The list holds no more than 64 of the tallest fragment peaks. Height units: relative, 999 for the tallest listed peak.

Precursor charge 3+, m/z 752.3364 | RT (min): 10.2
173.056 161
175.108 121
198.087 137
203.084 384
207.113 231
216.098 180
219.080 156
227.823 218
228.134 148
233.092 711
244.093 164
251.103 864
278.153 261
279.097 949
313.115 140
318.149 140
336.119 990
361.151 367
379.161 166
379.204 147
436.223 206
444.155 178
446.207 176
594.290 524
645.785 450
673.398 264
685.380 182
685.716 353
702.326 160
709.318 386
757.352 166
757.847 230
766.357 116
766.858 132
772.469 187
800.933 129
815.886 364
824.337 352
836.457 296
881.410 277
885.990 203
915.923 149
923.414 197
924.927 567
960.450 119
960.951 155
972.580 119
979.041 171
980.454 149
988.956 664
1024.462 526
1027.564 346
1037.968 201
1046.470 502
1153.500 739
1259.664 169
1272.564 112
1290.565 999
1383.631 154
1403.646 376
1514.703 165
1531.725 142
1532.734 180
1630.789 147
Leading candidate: YDGASMVQLHETVDDGTGTMK - 0.99
Modifications: none
Chemical formula: C93H147N25O36S2
Calculated monoisotopic mass: 2253.9882 Da
Backbone bonds with an ion: 17 of 20
Observed mass: 2253.987 Da
Peak labels: 173.06: int(DG) | 198.09: int(GAS-H2O) | 216.10: int(GAS) | 219.08: int(SM) | 228.13: int(VQ) | 244.09: int(DGA) | 251.10: a(2) | 278.15: y(2) | 279.10: b(2) | 318.15: int(SMV) | 336.12: b(3) | 379.20: y(3) | 436.22: y(4) | 446.21: int(SMVQ) | 594.29: y(6) | 645.79: y(12)^2 | 702.33: y(13)^2 | 709.32: y(7) | 757.35: y(14)-H2O^2 | 757.85: y(14)-NH3^2 | 766.36: y(14)^2 | 766.86: y(14)^2 iso1 | 815.89: y(15)^2 | 881.41: y(16)^2 | 915.92: y(17)-H2O^2 | 923.41: y(9) | 924.93: y(17)^2 | 960.45: y(18)^2 | 960.95: y(18)^2 iso1 | 988.96: y(19)^2 | 1024.46: y(10) | 1046.47: y(20)^2 | 1153.50: y(11) | 1272.56: y(12)-H2O | 1290.57: y(12) | 1403.65: y(13)

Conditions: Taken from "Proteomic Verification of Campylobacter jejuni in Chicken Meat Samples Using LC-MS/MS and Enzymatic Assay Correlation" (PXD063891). Experimental condition: material: bacterial colonies isolated from retail chicken meat; medium: selective agar, microaerobic, 37 °C; extract: whole-cell lysate, in-gel trypsin digest. The proteins had been digested by trypsin. Which instrument? Orbitrap Exploris 240.